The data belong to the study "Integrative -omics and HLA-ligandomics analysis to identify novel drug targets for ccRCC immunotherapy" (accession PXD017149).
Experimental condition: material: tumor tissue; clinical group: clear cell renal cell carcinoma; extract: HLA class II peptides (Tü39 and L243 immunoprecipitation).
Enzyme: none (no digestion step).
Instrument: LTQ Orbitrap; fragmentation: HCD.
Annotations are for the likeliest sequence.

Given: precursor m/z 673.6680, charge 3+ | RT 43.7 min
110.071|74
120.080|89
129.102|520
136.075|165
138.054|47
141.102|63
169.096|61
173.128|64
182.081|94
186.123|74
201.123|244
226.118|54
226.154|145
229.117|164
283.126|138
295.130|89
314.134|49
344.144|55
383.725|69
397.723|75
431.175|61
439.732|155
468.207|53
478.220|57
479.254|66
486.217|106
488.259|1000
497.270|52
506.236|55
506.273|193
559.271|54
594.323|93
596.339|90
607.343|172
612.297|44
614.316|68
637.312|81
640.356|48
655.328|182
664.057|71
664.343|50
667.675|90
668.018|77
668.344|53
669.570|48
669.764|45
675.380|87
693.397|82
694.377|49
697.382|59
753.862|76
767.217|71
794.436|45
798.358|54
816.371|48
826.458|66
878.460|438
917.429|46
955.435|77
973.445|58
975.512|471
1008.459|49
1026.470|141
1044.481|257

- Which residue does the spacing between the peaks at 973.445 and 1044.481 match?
  Delta = 71.036; match: alanine (A) (residue mass 71.037).

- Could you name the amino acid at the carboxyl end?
  Tyrosine, i.e. Y.

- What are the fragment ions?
  y1 +Y (182.081), y2 +T (283.126), y5 +PKV (607.343), y6 +S (694.377), y8 +PS (878.460), y8^2 (439.732), y9 +P (975.512), y9^2 (488.259), b2 +VE (229.117), b3 +D (344.144), b4 +S (431.175), b5 +K (559.271), b9 (973.445), b10 +A (1044.481), y9-18^2 (479.254), b9-18 (955.435), b9-18^2 (478.220), b10-18 (1026.470), a2 (201.123), AP-28 internal (141.102), AP internal (169.096), KP internal (226.154), PDT internal (314.134), PDTTA internal (486.217), PSSPK internal (497.270), PPSSPK internal (594.323), PSSPKV internal (596.339), immonium Y (136.075)

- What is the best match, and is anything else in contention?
  VEDSKPDTTAPPSSPKVTY
Conf.: 99%